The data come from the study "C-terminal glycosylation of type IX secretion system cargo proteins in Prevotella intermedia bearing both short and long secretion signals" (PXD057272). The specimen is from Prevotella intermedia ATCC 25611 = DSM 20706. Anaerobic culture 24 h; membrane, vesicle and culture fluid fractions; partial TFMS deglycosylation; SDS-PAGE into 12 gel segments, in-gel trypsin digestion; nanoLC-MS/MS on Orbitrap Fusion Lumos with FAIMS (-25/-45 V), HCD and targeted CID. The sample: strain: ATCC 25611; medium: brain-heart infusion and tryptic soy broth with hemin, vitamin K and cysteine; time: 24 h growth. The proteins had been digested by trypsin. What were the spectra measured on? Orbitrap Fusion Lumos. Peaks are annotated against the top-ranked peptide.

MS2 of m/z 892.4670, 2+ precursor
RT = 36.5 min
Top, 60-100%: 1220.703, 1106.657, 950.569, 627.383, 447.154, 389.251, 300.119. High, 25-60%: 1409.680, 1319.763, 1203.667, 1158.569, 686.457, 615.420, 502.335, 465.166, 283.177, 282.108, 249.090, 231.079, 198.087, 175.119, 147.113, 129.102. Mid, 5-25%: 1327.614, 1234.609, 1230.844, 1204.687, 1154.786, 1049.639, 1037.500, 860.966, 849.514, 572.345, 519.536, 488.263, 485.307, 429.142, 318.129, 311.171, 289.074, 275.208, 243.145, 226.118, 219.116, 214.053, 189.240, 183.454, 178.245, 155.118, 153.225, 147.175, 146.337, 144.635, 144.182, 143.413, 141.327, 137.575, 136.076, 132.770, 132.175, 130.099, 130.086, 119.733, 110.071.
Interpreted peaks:
- 147.113: y1 +K
- 275.208: y2 +K
- 389.251: y3 +N
- 502.335: y4 +L
- 615.420: y5 +L
- 686.457: y6 +A
- 849.514: y7 +Y
- 950.569: y8 +T
- 1049.639: y9 +V
- 1106.657: y10 +G
- 1220.703: y11 +N
- 1319.763: y12 +V
- 318.129: b3 +DTT
- 465.166: b4 +M[Oxidation]
- 129.102: y1-18
- 130.086: y1-17
- 485.307: y4-17
- 1203.667: y11-17
- 300.119: b3-18
- 447.154: b4-18
- 231.079: int(TM[Oxidation]-18)
- 243.145: int(NK)
- 249.090: int(TM[Oxidation])
- 136.076: immonium Y
Assignment: DTTM[Oxidation]VNGVTYALLNKK (99%)
Modified residues: oxidation on M4
Elemental formula: C77H130N20O26S
Theoretical neutral mass: 1782.9186 Da
Precursor mass error: +0.5 ppm
Matched intensity: 56%
Stretches of unproven order: D1-T3